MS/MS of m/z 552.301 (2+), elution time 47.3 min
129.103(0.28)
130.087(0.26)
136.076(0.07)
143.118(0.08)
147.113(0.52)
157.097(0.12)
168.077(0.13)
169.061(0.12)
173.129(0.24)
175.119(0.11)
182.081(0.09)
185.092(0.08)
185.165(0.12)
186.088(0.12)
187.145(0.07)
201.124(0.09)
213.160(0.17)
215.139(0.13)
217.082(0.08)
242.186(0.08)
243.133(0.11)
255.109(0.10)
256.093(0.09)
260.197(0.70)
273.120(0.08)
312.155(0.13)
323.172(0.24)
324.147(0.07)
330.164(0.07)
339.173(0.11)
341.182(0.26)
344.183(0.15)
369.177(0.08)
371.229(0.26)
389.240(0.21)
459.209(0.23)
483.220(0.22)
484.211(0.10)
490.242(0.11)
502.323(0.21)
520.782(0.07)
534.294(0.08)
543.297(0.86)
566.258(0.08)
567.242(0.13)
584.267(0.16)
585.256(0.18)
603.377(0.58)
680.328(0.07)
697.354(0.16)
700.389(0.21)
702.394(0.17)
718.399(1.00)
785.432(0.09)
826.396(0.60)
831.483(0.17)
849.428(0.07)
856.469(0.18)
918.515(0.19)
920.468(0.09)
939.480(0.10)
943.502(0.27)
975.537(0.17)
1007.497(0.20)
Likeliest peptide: QGSLDTLEIK
Estimated confidence: 0.99
Modified residues: none; Formula: C47H82N12O18; Calculated mass: 1102.5870 Da; Order taken from the database: none
Fragment ions:
- y1-H2O, 129.103
- y1-NH3, 130.087
- y1, 147.113
- b2-H2O, 168.077
- b2-NH3, 169.061
- int(SL-CO), 173.129
- b2, 186.088
- int(TL-CO), 187.145
- int(SL), 201.124
- int(TL), 215.139
- int(DT), 217.082
- y2-H2O, 242.186
- int(LE), 243.133
- b3-H2O, 255.109
- b3-NH3, 256.093
- y2, 260.197
- b3, 273.120
- int(LDT-H2O), 312.155
- int(LDT), 330.164
- int(TLE), 344.183
- b4-NH3, 369.177
- y3-H2O, 371.229
- y3, 389.240
- int(DTLE), 459.209
- b5-H2O, 483.220
- y4, 502.323
- precursor-H2O(2+), 543.297
- b6-H2O, 584.267
- b6-NH3, 585.256
- y5, 603.377
- b7-H2O, 697.354
- y6-H2O, 700.389
- y6, 718.399
- b8-H2O, 826.396
- y7, 831.483
- y8, 918.515
- b9-H2O, 939.480
- y9, 975.537

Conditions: Sample origin: Moorella thermoacetica ATCC 39073. Sample conditions: strain: ATCC 39073. Enzymatic digestion was performed using trypsin. Instrument used: Orbitrap Fusion Lumos. Fragmentation used: HCD.